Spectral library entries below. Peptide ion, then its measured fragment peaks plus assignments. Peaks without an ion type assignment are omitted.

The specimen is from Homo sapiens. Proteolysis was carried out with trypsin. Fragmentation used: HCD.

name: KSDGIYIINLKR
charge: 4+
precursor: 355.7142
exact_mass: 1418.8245
data:
  - [136.076, 100, "Y immonium"]
  - [175.119, 18, "y1"]
  - [198.123, 3, "b2-H2O"]
  - [199.180, 16, "int(II-CO)"]
  - [200.140, 3, "y3-NH3²⁺"]
  - [216.135, 2, "b2"]
  - [227.175, 4, "int(II)"]
  - [228.134, 7, "int(IN)"]
  - [249.160, 46, "int(IY-CO)"]
  - [257.161, 2, "y4-NH3²⁺"]
  - [260.087, 3, "int(SDG)"]
  - [265.674, 5, "y4²⁺"]
  - [277.154, 13, "int(IY)"]
  - [286.187, 2, "y2-NH3"]
  - [303.213, 5, "y2"]
  - [307.196, 3, "y7³⁺"]
  - [313.151, 3, "b3-H2O"]
  - [322.216, 33, "y5²⁺"]
  - [331.159, 3, "b3"]
  - [341.217, 2, "int(IIN)"]
  - [370.172, 8, "b4-H2O"]
  - [370.246, 2, "y6-NH3²⁺"]
  - [371.159, 2, "b4-NH3"]
  - [378.758, 27, "y6²⁺"]
  - [388.182, 30, "b4"]
  - [416.298, 9, "y3"]
  - [460.289, 16, "y7²⁺"]
  - [473.271, 7, "a5"]
  - [483.253, 3, "b5-H2O"]
  - [501.266, 13, "b5"]
  - [513.313, 6, "y4-NH3"]
  - [530.340, 40, "y4"]
  - [626.396, 3, "y5-NH3"]
  - [643.424, 50, "y5"]
  - [756.507, 6, "y6"]
Estimated confidence: 99%